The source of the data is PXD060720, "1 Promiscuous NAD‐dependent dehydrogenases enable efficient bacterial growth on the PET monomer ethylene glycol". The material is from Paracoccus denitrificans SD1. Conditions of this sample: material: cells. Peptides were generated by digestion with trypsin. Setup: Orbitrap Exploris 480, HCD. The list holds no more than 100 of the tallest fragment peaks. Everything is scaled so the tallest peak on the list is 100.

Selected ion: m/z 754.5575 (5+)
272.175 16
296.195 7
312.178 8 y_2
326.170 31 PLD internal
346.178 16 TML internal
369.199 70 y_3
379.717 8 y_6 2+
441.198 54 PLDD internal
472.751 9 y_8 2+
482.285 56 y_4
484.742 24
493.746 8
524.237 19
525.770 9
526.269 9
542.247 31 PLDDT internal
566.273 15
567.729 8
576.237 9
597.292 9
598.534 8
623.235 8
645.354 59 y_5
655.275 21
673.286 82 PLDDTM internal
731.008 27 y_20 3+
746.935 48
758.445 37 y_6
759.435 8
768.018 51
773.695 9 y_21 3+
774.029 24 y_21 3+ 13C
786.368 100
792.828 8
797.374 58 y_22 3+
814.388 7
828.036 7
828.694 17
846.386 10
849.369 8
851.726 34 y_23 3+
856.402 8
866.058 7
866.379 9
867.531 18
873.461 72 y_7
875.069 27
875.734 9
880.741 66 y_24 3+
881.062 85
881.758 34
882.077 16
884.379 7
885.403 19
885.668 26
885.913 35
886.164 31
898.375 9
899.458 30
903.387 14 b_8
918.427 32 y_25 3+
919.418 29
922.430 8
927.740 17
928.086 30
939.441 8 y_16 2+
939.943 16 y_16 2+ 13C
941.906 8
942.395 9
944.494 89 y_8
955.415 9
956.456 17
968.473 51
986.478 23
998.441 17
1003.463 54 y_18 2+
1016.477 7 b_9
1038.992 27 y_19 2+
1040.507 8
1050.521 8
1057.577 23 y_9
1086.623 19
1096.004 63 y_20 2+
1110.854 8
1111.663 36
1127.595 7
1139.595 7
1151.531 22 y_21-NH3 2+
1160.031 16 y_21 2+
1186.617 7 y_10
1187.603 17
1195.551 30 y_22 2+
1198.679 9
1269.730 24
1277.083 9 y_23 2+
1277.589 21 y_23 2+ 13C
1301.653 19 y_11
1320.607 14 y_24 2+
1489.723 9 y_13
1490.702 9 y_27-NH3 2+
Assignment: MVPLDDTMLLSYAQNAGAHNHGMDELADLYLGHR
Probability correct: 99%
Runners-up: none
Precursor mass error: +0.4 ppm; Explained intensity: 52%; Backbone bonds with an ion: 21 of 33; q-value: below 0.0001; Source protein: DNA polymerase I (polA, A1B356); Protein positions: 447-480; Observed mass: 3767.751 Da; Residues the ladder does not order: M1-M8, G17-A18, H19-H21, G22-M23, H33-R34